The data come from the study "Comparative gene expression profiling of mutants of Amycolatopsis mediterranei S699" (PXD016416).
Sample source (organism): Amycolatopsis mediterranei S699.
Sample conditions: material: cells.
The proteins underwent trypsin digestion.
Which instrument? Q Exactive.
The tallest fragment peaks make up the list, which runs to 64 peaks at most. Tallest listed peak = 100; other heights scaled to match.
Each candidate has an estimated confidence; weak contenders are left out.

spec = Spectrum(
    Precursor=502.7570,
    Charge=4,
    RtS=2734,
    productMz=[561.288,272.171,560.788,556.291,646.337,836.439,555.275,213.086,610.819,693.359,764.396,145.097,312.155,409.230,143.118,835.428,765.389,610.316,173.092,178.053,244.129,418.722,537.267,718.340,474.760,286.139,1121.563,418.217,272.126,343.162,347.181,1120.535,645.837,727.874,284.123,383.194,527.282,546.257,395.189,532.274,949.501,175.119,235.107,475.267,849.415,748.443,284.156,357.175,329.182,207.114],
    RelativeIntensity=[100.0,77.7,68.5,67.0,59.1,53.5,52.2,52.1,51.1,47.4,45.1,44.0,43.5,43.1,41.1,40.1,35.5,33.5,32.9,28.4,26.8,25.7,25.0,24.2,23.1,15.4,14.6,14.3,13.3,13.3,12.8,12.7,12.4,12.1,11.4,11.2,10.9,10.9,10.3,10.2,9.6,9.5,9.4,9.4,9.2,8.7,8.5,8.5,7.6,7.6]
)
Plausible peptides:
1) TAAPDVYAVGDIAAHFHPR (99%)
PTMs: none; Chemical formula: C91H134N26O26; Calculated mass: 2006.9963 Da; Error: +1.3 ppm; Explained intensity: 65%; Backbone bonds with an ion: 15 of 18; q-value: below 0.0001; Source protein: Ferredoxin reductase (RAM_09290, A0A9R0U778); Residues: 270-288; Organism: Amycolatopsis mediterranei; Precursor neutral mass: 2006.999 Da
Fragment matches: 272.171 y2; 560.788 y10^2+; 556.291 y4; 555.275 b6; 213.086 PD internal; 693.359 y5; 764.396 y6; 145.097 a2; 312.155 PDV internal; 409.230 y3; 835.428 y7; 610.316 y11^2+; 173.092 b2; 244.129 b3; 537.267 b6-18; 718.340 b7; 474.760 y8^2+; 286.139 GDI internal; 418.217 y7^2+; 272.126 VGD internal; 343.162 AVGD internal; 347.181 y5^2+; 645.837 y12^2+; 284.123 APD internal; 383.194 APDV internal; 527.282 a6; 546.257 PDVYA internal; 532.274 y9^2+; 175.119 y1; 235.107 YA internal; 357.175 GDIA internal; 207.114 YA-28 internal